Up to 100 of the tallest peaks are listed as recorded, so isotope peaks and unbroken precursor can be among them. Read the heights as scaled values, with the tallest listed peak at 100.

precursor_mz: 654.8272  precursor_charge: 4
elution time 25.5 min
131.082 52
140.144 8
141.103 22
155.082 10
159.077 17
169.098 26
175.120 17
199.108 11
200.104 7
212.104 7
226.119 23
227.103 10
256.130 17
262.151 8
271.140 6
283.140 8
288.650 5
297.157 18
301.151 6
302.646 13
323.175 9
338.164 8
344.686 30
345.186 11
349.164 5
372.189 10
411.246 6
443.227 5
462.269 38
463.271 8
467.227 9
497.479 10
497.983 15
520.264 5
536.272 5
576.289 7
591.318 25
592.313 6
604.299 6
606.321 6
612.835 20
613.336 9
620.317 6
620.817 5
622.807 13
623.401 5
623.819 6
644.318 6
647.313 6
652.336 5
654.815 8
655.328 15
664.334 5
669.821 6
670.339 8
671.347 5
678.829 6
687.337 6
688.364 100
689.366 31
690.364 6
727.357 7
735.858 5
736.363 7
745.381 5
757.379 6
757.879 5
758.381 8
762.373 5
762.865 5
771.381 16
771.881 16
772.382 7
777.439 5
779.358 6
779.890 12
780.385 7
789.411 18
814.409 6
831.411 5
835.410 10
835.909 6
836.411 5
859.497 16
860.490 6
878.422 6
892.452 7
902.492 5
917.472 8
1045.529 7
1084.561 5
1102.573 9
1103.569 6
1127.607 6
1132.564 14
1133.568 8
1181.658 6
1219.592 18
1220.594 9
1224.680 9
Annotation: 131.082 a2; 141.103 int. AP-CO; 159.077 b2; 169.098 int. AP; 175.120 y1; 199.108 int. TP; 200.104 int. AQ; 212.104 int. PN; 227.103 int. PE; 256.130 b3; 262.151 y2; 283.140 int. AQT-H2O; 301.151 int. AQT; 344.686 y6²⁺; 345.186 y6²⁺ 13C; 349.164 int. PNH; 462.269 y4; 463.271 y4 13C; 467.227 int. PASPN; 576.289 int. PNHAGV; 669.821 y13-H2O²⁺; 678.829 y13²⁺; 688.364 y6; 689.366 y6 13C; 690.364 y6 13C2; 789.411 y7; 814.409 y16²⁺; 892.452 y18²⁺; 917.472 y8; 1045.529 y10; 1084.561 b12-H2O; 1102.573 b12; 1103.569 b12 13C; 1132.564 y11; 1133.568 y11 13C; 1219.592 y12; 1220.594 y12 13C
Top hit: SAPASPNHAGVLSAHSSGAQTPESLSR [confident, 99%]
Modified residues: none; Molecular formula: C108H174N36O40; Explained intensity: 52%; Cleavages seen: 15 of 26; From protein: Forkhead box protein K2 (FOXK2, Q01167); Residues whose order the peaks leave open: S1-A2, A4-A9, G10-V11, S13-A14, G18-A19, P22-E23, S24-L25

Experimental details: Organism(s): Homo sapiens. Conditions of this sample: strain: HEK293T; material: cells; genotype: Flag-YAP with HA-TAK1 overexpression; extract: anti-Flag immunoprecipitate (YAP). The proteins underwent trypsin digestion. Fragmentation was carried out by HCD, with LTQ Orbitrap Elite as the instrument.